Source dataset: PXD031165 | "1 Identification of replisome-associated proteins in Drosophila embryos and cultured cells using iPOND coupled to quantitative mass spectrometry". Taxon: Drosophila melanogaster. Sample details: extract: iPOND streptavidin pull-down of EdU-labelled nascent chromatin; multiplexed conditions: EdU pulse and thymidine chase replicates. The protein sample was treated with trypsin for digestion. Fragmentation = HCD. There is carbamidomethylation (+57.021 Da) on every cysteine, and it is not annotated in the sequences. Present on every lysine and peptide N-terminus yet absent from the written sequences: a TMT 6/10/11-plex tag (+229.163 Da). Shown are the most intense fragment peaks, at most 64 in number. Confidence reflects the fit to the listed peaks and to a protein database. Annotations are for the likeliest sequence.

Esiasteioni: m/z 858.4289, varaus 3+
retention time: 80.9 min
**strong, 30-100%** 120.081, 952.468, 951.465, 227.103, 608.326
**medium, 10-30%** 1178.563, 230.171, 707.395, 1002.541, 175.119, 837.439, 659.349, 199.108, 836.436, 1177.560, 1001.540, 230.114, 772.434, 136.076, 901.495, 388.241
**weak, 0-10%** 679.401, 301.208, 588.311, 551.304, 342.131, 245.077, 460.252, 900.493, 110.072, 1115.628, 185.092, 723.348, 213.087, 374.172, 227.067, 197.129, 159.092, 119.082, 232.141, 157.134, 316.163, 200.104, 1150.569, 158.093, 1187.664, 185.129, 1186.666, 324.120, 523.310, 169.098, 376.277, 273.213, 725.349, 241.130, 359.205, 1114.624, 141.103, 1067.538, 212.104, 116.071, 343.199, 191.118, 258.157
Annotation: y1 +R 175.119 | y3 2+ +TM(ox) 212.104 | y6 +AQT 723.348 | b1 +A 301.208 | b2 +S 388.241 | b3 +Y 551.304 | b4 +G 608.326 | b5 +V 707.395 | b6 +E 836.436 | b7 +D 951.465 | b9 +PE 1177.560 | y1-NH3 158.093 | y2-CH4SO 258.157 | y3-CH4SO 359.205 | y4-CH4SO 460.252 | y5-CH4SO 588.311 | y6-CH4SO 659.349 | y7-CH4SO 772.434 | y8-CH4SO 900.493 | y9-CH4SO 1001.540 | y10-CH4SO 1114.624 | a1 273.213 | a3 523.310 | a5 679.401 | EDP-H2O internal 324.120 | EDP internal 342.131 | ITQ internal 343.199 | PEF internal 374.172 | immonium F 120.081 | immonium Y 136.076 | intact tag 230.171
Sequences that fit: {"ASYGVEDPEFAITQLAQTTM(ox)R": 0.99}
Modified residues: oxidation on M20; Elemental formula: C109[13C]4H178N27[15N]O38S; Cleavages seen: 11 of 20; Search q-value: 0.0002; Observed mass: 2572.265 Da